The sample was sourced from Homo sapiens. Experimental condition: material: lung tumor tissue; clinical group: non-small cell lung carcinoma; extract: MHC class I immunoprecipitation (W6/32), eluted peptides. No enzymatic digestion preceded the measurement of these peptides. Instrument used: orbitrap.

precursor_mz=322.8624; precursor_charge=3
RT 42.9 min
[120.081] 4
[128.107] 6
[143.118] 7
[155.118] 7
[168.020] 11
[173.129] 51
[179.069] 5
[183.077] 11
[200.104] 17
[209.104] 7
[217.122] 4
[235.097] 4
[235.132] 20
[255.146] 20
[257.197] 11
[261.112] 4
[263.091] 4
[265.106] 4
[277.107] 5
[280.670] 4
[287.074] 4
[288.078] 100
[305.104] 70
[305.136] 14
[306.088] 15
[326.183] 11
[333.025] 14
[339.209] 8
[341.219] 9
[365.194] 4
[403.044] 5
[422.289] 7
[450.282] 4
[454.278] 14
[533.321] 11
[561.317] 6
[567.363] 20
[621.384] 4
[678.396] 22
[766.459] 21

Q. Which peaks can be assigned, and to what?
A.
- 255.146: y2 +HV
- 326.183: y3 +A
- 454.278: y4 +K
- 567.363: y5 +I
- 766.459: y7 +AQ
- 678.396: y6-NH3
- 173.129: a2
- 450.282: internal IKAH

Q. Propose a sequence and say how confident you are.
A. TVAQIKAHV (near certain, 99%)